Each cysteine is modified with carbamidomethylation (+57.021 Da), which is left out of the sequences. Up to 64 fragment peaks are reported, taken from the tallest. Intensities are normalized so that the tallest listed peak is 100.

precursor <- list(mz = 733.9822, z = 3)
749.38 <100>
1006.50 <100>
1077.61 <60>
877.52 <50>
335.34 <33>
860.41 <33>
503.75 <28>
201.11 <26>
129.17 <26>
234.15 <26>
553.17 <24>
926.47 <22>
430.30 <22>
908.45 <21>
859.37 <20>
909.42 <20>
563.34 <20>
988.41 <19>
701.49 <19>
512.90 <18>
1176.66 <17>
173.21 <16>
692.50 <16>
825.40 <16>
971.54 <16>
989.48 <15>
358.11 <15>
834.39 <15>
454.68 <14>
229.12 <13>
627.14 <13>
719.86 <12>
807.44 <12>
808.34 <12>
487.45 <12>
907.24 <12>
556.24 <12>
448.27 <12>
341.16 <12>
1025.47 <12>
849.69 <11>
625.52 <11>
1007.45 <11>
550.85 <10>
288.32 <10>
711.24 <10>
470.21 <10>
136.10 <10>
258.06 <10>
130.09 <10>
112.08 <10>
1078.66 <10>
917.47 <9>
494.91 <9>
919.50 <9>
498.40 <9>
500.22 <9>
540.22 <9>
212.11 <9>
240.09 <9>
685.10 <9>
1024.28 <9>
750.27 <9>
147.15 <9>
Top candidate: NNEES[+79.9663]PTATVAEQGEDITSK
Match probability: 0.90
Runners-up: NNEESPT[+79.9663]ATVAEQGEDITSK (0.10)
Same sequence; the site is what is uncertain.
Elemental formula: C85H139N24O42P
Error: +1.4 ppm
Cleavages seen: 14 of 19
Protein: Peptidyl-prolyl cis-trans isomerase FKBP5 (FKBP5, Q13451)
Neutral mass: 2198.925 Da
Residues whose order the peaks leave open: S5-T9
Fragment matches under the best match:
129.17 y1-H2O
147.15 y1
201.11 a2
212.11 b2-NH3
229.12 b2
234.15 y2
335.34 y3
341.16 b3-NH3
358.11 b3
448.27 y4
470.21 b4-NH3
487.45 b4
556.24 b5-H3PO4
563.34 y5
692.50 y6
701.49 prec-H3PO4³⁺
749.38 y7
750.27 y7 iso1
825.40 b8-H3PO4
834.39 b7-H2O
860.41 y8-NH3
877.52 y8
926.47 b9-H3PO4
1006.50 y9
1007.45 y9 iso1
1024.28 b9
1025.47 b10-H3PO4
1077.61 y10
1078.66 y10 iso1
1176.66 y11

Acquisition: The sample is from Homo sapiens. Sample conditions: material: fresh frozen brain tissue; clinical group: glioblastoma multiforme. The peptides were measured on Orbitrap Fusion Lumos. The fragment scans are low resolution (about ±0.5 m/z).